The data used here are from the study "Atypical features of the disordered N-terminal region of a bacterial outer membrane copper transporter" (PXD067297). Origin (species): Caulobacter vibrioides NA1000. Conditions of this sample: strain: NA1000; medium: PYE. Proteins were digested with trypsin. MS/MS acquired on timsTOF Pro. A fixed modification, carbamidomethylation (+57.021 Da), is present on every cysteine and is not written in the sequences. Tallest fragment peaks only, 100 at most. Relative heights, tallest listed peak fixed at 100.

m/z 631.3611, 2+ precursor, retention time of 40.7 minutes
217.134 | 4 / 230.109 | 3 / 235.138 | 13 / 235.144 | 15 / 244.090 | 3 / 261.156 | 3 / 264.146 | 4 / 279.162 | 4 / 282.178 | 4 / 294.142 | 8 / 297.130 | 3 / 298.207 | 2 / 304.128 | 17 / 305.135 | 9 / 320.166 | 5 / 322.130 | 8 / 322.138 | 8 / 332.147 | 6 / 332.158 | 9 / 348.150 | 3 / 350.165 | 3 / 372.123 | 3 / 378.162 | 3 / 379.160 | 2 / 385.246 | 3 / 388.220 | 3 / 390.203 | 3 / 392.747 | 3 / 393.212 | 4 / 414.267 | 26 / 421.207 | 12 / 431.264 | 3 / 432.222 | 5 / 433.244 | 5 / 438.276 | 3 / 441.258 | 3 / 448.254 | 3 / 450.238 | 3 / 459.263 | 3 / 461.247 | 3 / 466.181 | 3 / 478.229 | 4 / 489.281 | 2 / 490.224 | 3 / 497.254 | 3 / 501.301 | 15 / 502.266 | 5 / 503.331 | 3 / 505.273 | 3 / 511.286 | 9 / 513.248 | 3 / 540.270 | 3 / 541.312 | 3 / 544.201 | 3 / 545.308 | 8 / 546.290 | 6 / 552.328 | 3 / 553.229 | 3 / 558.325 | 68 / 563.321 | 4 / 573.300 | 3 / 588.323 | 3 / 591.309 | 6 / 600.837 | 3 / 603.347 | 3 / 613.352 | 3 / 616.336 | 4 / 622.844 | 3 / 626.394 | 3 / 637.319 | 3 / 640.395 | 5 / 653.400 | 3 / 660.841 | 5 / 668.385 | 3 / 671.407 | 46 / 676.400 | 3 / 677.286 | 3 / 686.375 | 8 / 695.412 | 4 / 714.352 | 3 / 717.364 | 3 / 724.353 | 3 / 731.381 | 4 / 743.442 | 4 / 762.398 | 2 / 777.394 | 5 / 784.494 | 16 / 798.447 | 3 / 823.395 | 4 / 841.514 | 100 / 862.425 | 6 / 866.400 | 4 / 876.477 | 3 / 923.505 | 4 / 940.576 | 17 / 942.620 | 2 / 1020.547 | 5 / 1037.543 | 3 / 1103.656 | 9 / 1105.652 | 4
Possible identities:
1) ASYVGLLGSPIGK (prob. 99%)
Modified residues: none | Calculated mass: 1260.7078 Da | Precursor error: -0.1 ppm | Share of listed intensity explained: 56% | Backbone bonds with an ion: 8 of 12 | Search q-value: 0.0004 | From protein: Succinate dehydrogenase cytochrome b556 subunit (sdhC, A0A0H3CDW7) | Measured neutral mass: 1260.708 Da | Cleavage: one end was not made by the enzyme | Order taken from the database: A1-S2, P10-K13
Ion assignments: y4 (414.27), y5 (501.30), y6 (558.33), y7 (671.41), y8 (784.49), y8++ (392.75), y9 (841.51), y10 (940.58), y11 (1103.66), y11++ (552.33), b3 (322.14), b4 (421.21), b5 (478.23), b6 (591.31), y7-H2O (653.40), b3-H2O (304.13), b6-H2O (573.30), b7-H2O (686.38), a3 (294.14), a4 (393.21), a6 (563.32), p-NH3++ (622.84), int. YVGL (433.24)